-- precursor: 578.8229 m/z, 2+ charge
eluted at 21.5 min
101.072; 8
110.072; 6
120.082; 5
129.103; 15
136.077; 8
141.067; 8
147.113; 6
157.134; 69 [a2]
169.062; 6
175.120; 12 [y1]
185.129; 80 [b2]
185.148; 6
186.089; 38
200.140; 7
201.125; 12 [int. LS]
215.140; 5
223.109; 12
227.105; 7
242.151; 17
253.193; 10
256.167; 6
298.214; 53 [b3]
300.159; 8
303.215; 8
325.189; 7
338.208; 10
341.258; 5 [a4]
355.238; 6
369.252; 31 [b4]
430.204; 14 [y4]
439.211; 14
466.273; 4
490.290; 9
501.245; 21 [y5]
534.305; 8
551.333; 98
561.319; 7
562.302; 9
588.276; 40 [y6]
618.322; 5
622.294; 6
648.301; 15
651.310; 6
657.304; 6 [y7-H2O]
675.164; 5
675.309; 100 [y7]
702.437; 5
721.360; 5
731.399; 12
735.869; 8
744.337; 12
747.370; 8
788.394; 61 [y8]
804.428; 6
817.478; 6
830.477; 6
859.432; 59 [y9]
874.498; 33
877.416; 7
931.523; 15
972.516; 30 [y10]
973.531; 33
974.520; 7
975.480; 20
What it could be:
1. AILALSSATN[Ammonia-loss]GR, moderate, 70%
2. other, very weak, 30%
Neutral mass: 1155.631 Da

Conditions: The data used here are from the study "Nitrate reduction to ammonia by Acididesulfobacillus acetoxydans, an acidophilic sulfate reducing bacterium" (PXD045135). Organism of origin: Acididesulfobacillus acetoxydans. Experimental condition: strain: DSM 29876; material: cells; medium: anoxic basal medium with glycerol and yeast extract; time: mid-exponential phase; treatment: nitrate as electron acceptor (20 mM nitrate). The enzyme used for digestion was trypsin. The measurements used Orbitrap Exploris 480 as the mass spectrometer and HCD for fragmentation.